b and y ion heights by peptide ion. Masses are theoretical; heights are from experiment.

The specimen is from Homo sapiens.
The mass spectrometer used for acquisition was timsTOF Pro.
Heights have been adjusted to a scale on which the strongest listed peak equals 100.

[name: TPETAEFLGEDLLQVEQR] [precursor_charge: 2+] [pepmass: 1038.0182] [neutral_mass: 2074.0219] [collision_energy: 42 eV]
         m/z      rel_int          ion
     328.150           95           b3
     429.198           71           b4
     432.220           73           y3
     500.235           70           b5
     531.289           32           y4
     629.278           88           b6
     659.347           94           y5
     772.431           39           y6
     776.346           36           b7
     885.515           30           y7
     889.430           60           b8
     946.452           31           b9
    1000.542           36           y8
    1075.494           70          b10
    1186.606           35          y10
    1299.690          100          y11
    1416.689            9          b13

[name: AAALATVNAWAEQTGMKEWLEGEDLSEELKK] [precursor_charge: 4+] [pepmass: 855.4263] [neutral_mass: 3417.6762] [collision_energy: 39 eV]
         m/z      rel_int          ion
     327.203           41           b4
     481.264           90         y8^2
     574.296           76        y10^2
     598.356           18           b7
     646.377           42           y5
     695.359           51        y12^2
     712.399           41           b8
     733.409           43           y6
     846.493           62           y7
     922.454           35        b18^2
     961.520          100           y8
    1010.998           62        y17^2
    1061.522           38        y18^2
    1090.563           19           y9
    1125.552           45        y19^2
    1147.584           35          y10
    1190.073           41        y20^2
    1225.591           43        y21^2
    1276.627           19          y11
    1318.631           42        y22^2
    1354.150           31        y23^2
    1704.833           39          y14

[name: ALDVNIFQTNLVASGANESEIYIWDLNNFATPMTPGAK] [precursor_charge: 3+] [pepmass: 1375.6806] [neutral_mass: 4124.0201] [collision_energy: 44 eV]
         m/z      rel_int          ion
     372.224           77           y4
     401.710            8         y8^2
     473.272           81           y5
     513.267            9           b5
     604.312           61           y6
     626.351           39           b6
     701.365          100           y7
     802.413           57           y8
     831.901           64        y15^2
     873.450           41           y9
     901.478           41           b8
     969.975           58        y17^2
    1020.518           43          y10
    1134.561           66          y11
    1229.652           51          b11
    1248.604           58          y12
    1328.721           18          b12
    1399.161           47        y26^2
    1399.758           36          b13
    1486.790           96          b14

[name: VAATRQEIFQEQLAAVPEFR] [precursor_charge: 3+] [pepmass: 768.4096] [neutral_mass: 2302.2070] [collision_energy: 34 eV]
         m/z      rel_int          ion
     322.187           44           y2
     378.704           38         b7^2
     451.758           30         y8^2
     499.299           13           b5
     515.788           32         y9^2
     548.283           41           y4
     572.809           31        b10^2
     637.330           35        b11^2
     647.351           15           y5
     701.360           41        b12^2
     718.388          100           y6
     756.400           22           b7
     757.902           22        b13^2
     789.425           82           y7
     793.420           23        b14^2
     828.939           29        b15^2
     869.484           37           b8
     902.509           52           y8
    1016.552           13           b9
    1030.568           15           y9
    1031.539            9        y17^2
    1144.611           18          b10
    1159.611           13          y10
    1273.654            9          b11
    1287.669           12          y11
    1401.712           15          b12

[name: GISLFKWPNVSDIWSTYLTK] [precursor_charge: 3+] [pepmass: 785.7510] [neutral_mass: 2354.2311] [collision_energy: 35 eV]
         m/z      rel_int          ion
     518.297           43           b5
     522.287           63         b9^2
     571.821           56        b10^2
     607.309           79        y10^2
     615.338           24        b11^2
     625.356           52           y5
     646.392           30           b6
     672.851           27        b12^2
     712.388           53           y6
     762.391           37        y13^2
     832.472           21           b7
     898.467           36           y7
     919.478           40        y15^2
     993.012           48        y16^2
     998.004           38        b17^2
    1043.567           51           b9
    1049.554           66        y17^2
    1093.070          100        y18^2
    1126.578           25           y9
    1142.636           38          b10
    1213.610           46          y10
    1344.695           11          b12
    1426.721           16          y12
    1523.774           40          y13

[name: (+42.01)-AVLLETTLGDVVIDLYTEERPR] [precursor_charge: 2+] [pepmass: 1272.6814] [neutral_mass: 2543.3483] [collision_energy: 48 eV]
         m/z      rel_int          ion
     326.207           65           b3
     439.292           88           b4
     557.315           65           y4
    1063.553           54           y8
    1366.783          100          b13

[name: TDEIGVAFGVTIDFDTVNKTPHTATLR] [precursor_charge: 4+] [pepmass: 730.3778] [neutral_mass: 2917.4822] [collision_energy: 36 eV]
         m/z      rel_int          ion
     217.082           67           b2
     346.124           70           b3
     512.799           54         y9^2
     561.336           36           y5
     615.298           63           b6
     698.394           54           y6
     795.447           43           y7
     800.926          100        y14^2
     896.495            7           y8
     914.981           68        y16^2
     965.505           73        y17^2
    1024.590           31           y9
    1043.550           76        y19^2
    1090.542           47          b11
    1117.084           37        y20^2

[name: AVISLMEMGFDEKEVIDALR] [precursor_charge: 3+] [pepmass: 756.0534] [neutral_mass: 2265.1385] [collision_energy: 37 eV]
         m/z      rel_int          ion
     284.197           79           b3
     288.203           59           y2
     359.240           68           y3
     371.229           38           b4
     472.282           81         y8^2
     474.267           53           y4
     587.351           41           y5
     594.317           93        y10^2
     667.851           95        y11^2
     686.420           62           y6
     696.362           48        y12^2
     726.349           53        b13^2
     761.882           60        y13^2
     815.462           37           y7
     826.403           47        y14^2
     875.437           53           b8
     891.924           70        y15^2
     943.557           70           y8
     948.466           45        y16^2
     991.982           77        y17^2
    1048.524          100        y18^2
    1072.600           30           y9
    1187.627            8          y10
    1334.695           29          y11

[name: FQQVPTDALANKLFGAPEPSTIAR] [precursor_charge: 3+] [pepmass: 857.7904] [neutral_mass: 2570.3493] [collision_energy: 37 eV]
         m/z      rel_int          ion
     404.193          100           b3
     503.261           83           b4
     573.301           36        y11^2
     644.373           19           y6
     713.888           36        b13^2
     787.422           39        b14^2
     816.389           35           b7
     851.452            3        b16^2
     870.468           35           y8
     878.491           23        y17^2
     986.529           37        y19^2
     998.527           28          y10
    1000.510            9           b9
    1035.055           88        y20^2
    1084.589           55        y21^2
    1145.595           26          y11
    1148.618           44        y22^2

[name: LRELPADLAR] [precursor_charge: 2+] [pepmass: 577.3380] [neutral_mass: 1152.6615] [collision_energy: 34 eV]
         m/z      rel_int          ion
     359.240           59           y3
     399.235           40           b3
     474.267           45           y4
     642.357           83           y6
     755.441           26           y7
     795.436          100           b7
     884.484           46           y8
     908.520           68           b8
     979.557           56           b9

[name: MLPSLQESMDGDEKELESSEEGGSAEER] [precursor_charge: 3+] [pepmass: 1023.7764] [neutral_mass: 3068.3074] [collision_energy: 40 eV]
         m/z      rel_int          ion
     525.720          100        y10^2
     799.402           41           b7
     834.359           44           y8
     845.869           73        b15^2
    1050.433           14          y10
    1118.485           60        b20^2
    1137.465           39          y11
    1413.099           67        y26^2

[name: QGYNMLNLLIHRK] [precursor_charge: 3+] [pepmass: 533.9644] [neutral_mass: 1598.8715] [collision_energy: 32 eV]
         m/z      rel_int          ion
     390.266           61         y6^2
     440.273           37           y3
     553.357           66           y4
     594.234           59           b5
     626.371          100        y10^2
     666.441           94           y5
     707.318           78           b6
     779.525           43           y6
     821.361           40           b7
     893.568           46           y7

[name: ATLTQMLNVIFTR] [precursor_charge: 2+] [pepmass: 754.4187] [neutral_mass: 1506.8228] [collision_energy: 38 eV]
         m/z      rel_int          ion
     276.167           46           y2
     286.176           46           b3
     387.224           33           b4
     423.235           82           y3
     515.282          100           b5
     536.319           52           y4
     635.388           54           y5
     646.323           32           b6
     749.430           40           y6
     759.407           24           b7
     862.515           93           y7
     972.518           43           b9
     993.555           58           y8
    1121.614           59           y9
    1222.661           32          y10
    1335.745           54          y11

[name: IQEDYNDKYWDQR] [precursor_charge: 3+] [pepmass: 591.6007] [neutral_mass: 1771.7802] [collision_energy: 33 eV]
         m/z      rel_int          ion
     303.178           55           y2
     371.193           14           b3
     418.204          100           y3
     562.760           61         y8^2
     604.284           26           y4
     701.805           53        y10^2
     766.326           62        y11^2
     767.347           41           y5
     799.842           59        b12^2
     830.355           57        y12^2
     895.442           31           y6
    1010.469           31           y7
    1124.512            8           y8